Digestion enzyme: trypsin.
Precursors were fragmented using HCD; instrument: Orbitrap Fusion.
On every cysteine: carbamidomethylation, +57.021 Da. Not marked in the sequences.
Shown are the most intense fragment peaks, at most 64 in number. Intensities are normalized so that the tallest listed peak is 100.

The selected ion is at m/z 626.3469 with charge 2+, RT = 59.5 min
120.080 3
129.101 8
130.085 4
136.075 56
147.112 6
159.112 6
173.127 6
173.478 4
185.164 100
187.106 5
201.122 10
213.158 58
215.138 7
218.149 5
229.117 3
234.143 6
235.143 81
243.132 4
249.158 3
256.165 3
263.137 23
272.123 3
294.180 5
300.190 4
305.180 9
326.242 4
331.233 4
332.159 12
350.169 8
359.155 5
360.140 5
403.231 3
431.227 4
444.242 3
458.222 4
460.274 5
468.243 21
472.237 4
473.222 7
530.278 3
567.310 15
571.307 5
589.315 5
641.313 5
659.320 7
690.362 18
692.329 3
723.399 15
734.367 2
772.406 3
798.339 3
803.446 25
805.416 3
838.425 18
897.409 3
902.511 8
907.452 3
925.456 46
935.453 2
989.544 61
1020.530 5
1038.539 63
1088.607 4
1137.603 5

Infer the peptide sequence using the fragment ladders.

Precursor (2+) at m/z 626.3469: neutral mass 1250.679 Da.

Start at 19.018 (water plus a proton) and follow the y series from the C-terminus:
y1 147.112: +128.094 = K
y2 218.149: +71.037 = A
y3 331.233: +113.084 = L/I
y4 460.274: +129.041 = E
y5 589.315: +129.041 = E
y6 690.362: +101.047 = T
y7 803.446: +113.084 = L/I
y8 902.511: +99.065 = V
y9 989.544: +87.033 = S
y10 1088.607: +99.063 = V
Last y -> MH+ (whole peptide): 163.08 = Y

For the b series, read from the N-terminus and start from a proton (1.007):
b2 263.137: +262.130 = tentatively V + Y, order unknown
b3 350.169: +87.032 = S

Match: YVSVITEEIAK, calculated mass 1250.676 Da. Telling L from I takes more than these masses.

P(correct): 99%
Fragment annotation:
129.101	y1-H2O
130.085	y1-NH3
136.075	imm Y
147.112	y1
159.112	internal VS-CO
187.106	internal VS
201.122	y2-NH3
215.138	internal IT
218.149	y2
235.143	a2
243.132	internal EI
263.137	b2
300.190	internal SVI
331.233	y3
332.159	b3-H2O
350.169	b3
360.140	internal TEE
431.227	b4-H2O
460.274	y4
473.222	internal ITEE
571.307	y5-H2O
589.315	y5
690.362	y6
803.446	y7
902.511	y8
989.544	y9
1088.607	y10
Probable second peptide in the scan: LVLSDGVVYASK, charge 2, m/z 625.85; its peaks: b2 213.158, y2 234.143, y3 305.180, b3 326.242, y4 468.243, y5 567.310, y7 723.399, y8 838.425, y9 925.456, y10 1038.539, y11 1137.603